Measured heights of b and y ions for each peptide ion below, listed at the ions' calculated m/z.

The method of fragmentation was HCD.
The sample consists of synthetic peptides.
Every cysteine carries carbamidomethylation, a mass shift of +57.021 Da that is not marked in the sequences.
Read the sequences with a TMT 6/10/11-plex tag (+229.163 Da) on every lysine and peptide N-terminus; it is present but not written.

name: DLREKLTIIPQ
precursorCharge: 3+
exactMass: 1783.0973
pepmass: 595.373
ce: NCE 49
mzs: [147.076, 244.129, 307.695, 345.197, 372.216, 458.281, 550.845, 571.345, 607.387, 614.382, 657.911, 684.429, 714.453, 743.425]
intensities: [87, 100, 3, 56, 2, 6, 11, 4, 14, 7, 13, 3, 4, 6]
ion: ["y1", "y2", "b3++", "b1", "b4++", "b2", "b5++", "y5", "b6++", "b3", "b7++", "y6", "b8++", "b4"]

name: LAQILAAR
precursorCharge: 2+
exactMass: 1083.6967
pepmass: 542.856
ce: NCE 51
mzs: [175.119, 246.156, 317.193, 343.254, 414.291, 430.277, 542.350, 543.361, 655.434, 671.420, 742.457, 768.518]
intensities: [60, 7, 7, 38, 55, 7, 100, 29, 22, 2, 5, 4]
ion: ["y1", "y2", "y3", "b1", "b2", "y4", "b3", "y5", "b4", "y6", "y7", "b5"]

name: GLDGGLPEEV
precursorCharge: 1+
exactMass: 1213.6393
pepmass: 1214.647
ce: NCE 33
mzs: [287.192, 400.276, 473.224, 515.303, 572.324, 586.308, 629.346, 742.430, 839.482, 968.525, 1097.568]
intensities: [8, 11, 13, 70, 11, 2, 69, 100, 4, 14, 15]
ion: ["b1", "b2", "y4", "b3", "b4", "y5", "b5", "b6", "b7", "b8", "b9"]

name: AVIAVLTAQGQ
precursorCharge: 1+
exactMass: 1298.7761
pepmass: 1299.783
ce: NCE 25
mzs: [301.207, 332.156, 400.276, 403.194, 504.241, 513.360, 584.397, 617.325, 683.465, 716.394, 787.431, 796.549, 897.597, 900.515, 968.634, 1096.693, 1153.714]
intensities: [4, 3, 16, 2, 3, 27, 45, 5, 95, 3, 3, 100, 74, 2, 28, 64, 29]
ion: ["b1", "y3", "b2", "y4", "y5", "b3", "b4", "y6", "b5", "y7", "y8", "b6", "b7", "y9", "b8", "b9", "b10"]

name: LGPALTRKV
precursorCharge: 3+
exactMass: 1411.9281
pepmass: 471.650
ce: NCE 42
mzs: [118.086, 316.226, 343.254, 366.750, 400.276, 423.292, 458.811, 469.803, 475.344, 497.328, 507.337, 535.848, 568.366, 631.445, 681.450, 732.493, 782.497, 845.577, 938.598, 1013.667, 1070.688]
intensities: [2, 2, 39, 4, 100, 8, 2, 7, 39, 9, 9, 35, 73, 1, 13, 2, 4, 1, 2, 2, 5]
ion: ["y1", "y3++", "b1", "y4++", "b2", "y5++", "y6++", "b7++", "y2", "b3", "y7++", "y8++", "b4", "y3", "b5", "y4", "b6", "y5", "b7", "y7", "y8"]

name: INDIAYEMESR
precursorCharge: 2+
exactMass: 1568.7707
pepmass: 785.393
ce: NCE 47
mzs: [175.119, 262.151, 343.254, 391.194, 457.297, 522.234, 572.324, 651.277, 685.408, 756.445, 814.340, 885.377, 919.509, 998.461, 1048.551]
intensities: [42, 58, 23, 5, 15, 14, 100, 2, 23, 31, 2, 4, 6, 9, 3]
ion: ["y1", "y2", "b1", "y3", "b2", "y4", "b3", "y5", "b4", "b5", "y6", "y7", "b6", "y8", "b7"]

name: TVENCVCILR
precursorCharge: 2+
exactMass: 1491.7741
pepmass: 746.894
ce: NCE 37
mzs: [175.119, 288.203, 331.218, 401.287, 430.286, 559.329, 561.318, 660.386, 673.372, 820.417, 833.402, 932.471, 934.460, 1063.502, 1092.502, 1162.571, 1205.586]
intensities: [100, 15, 72, 12, 36, 43, 17, 11, 40, 16, 61, 49, 51, 35, 50, 46, 14]
ion: ["y1", "y2", "b1", "y3", "b2", "b3", "y4", "y5", "b4", "y6", "b5", "b6", "y7", "y8", "b7", "y9", "b8"]

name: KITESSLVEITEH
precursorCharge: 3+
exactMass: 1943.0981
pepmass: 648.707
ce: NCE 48
mzs: [156.077, 285.119, 294.218, 350.760, 386.167, 401.284, 465.805, 509.321, 552.837, 587.428, 609.379, 658.913, 700.512, 801.560, 930.602, 1017.634, 1104.667, 1217.751]
intensities: [100, 3, 10, 9, 3, 9, 26, 39, 58, 13, 13, 3, 4, 1, 3, 3, 5, 2]
ion: ["y1", "y2", "b1++", "b2++", "y3", "b3++", "b4++", "b5++", "b6++", "b1", "b7++", "b8++", "b2", "b3", "b4", "b5", "b6", "b7"]